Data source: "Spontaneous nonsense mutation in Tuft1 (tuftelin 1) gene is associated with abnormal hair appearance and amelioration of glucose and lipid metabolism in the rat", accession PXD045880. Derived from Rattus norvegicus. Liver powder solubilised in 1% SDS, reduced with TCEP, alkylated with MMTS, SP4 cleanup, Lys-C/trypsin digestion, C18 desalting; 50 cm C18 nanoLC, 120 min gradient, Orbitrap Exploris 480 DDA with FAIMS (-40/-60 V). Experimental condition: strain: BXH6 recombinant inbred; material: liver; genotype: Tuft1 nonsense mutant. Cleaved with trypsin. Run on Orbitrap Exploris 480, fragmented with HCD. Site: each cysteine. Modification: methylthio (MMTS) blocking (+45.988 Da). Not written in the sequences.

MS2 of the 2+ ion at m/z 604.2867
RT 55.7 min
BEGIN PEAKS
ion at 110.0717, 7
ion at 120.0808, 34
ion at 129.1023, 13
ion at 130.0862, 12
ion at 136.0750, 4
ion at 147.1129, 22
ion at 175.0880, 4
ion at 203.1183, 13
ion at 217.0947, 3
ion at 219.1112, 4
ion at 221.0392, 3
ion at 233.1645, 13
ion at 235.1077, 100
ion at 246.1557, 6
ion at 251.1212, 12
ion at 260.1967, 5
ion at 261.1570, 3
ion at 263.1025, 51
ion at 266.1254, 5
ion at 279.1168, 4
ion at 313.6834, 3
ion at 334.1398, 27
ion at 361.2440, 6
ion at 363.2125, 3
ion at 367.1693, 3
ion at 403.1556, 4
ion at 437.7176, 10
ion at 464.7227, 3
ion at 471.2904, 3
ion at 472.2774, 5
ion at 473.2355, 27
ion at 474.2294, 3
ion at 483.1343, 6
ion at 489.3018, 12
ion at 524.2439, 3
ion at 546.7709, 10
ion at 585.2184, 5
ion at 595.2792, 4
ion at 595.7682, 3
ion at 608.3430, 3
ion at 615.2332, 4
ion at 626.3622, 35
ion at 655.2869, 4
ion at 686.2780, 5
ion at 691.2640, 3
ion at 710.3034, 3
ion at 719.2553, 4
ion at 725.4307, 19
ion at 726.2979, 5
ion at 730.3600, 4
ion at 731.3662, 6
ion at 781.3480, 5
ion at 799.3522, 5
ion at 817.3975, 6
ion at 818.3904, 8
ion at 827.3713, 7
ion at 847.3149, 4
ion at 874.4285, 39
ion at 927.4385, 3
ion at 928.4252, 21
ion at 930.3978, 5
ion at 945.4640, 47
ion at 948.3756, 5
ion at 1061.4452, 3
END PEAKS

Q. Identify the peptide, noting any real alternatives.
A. DFACVHQTLK
Estimated confidence: 99%

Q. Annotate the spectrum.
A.
* 110.07 = imm H
* 120.08 = imm F
* 129.10 = y1-H2O
* 130.09 = y1-NH3
* 147.11 = y1
* 219.11 = int FA
* 221.04 = int AC
* 235.11 = a2
* 260.20 = y2
* 263.10 = b2
* 266.13 = int HQ
* 313.68 = y5 2+
* 334.14 = b3
* 361.24 = y3
* 367.17 = int HQT
* 437.72 = y7 2+
* 464.72 = y8-NH3 2+
* 471.29 = y4-H2O
* 472.28 = y4-NH3
* 473.24 = y8 2+
* 483.13 = b4
* 489.30 = y4
* 546.77 = y9 2+
* 595.28 = p-H2O 2+
* 595.77 = p-NH3 2+
* 626.36 = y5
* 725.43 = y6
* 847.31 = b7
* 874.43 = y7
* 945.46 = y8
* 948.38 = b8
* 1061.45 = b9

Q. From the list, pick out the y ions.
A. y1, y2, y3, y4, y5, y6, y7, y8 and y9.

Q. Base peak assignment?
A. Peak m/z 235.1077 -> a2: the first 2 residues (DF), charge 1+, minus CO.

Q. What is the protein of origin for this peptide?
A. Plasma protease C1 inhibitor (Serping1, Q6P734), residues 207 to 216.